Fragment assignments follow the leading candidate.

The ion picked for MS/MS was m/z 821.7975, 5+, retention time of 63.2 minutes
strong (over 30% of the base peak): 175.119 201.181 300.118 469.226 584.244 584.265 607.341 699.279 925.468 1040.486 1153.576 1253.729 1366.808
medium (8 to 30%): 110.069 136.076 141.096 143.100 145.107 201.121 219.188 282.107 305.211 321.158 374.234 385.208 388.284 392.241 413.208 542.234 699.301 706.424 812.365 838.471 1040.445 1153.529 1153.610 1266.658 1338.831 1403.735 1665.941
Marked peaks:
110.07  imm(H)
136.08  imm(Y)
175.12  y1
300.12  internal PSD
321.16  y2-NH3
392.24  b1
413.21  internal IPSD
469.23  y3
584.24  y4
607.34  b3
699.28  y5
812.37  y6
1040.49  y8
1153.58  y9
1253.73  b6
1266.66  y10
1338.83  a7
1366.81  b7
1665.94  b10
Proposed peptide: (+304.21)-STNVDK(+304.21)IPSDLEGMEMSMQHLLDLIDDMYR (confidence 90%)
Modified residues: an iTRAQ 8-plex tag on the N-terminus and an iTRAQ 8-plex tag on K6
Elemental formula: C161[13C]14H286N44[15N]2O58S4
Mass error: -15.2 ppm
Explained intensity: 65%
Backbone bonds with an ion: 13 of 29
Observed mass: 4103.951 Da

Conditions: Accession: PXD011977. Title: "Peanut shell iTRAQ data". The analysed material came from Arachis hypogaea. The sample: run type: fraction series; material: shell; extract: high-pH reversed-phase peptide fraction; itraq channels: mixed treatment conditions. Protease for the digest: trypsin. MS used: TripleTOF 5600.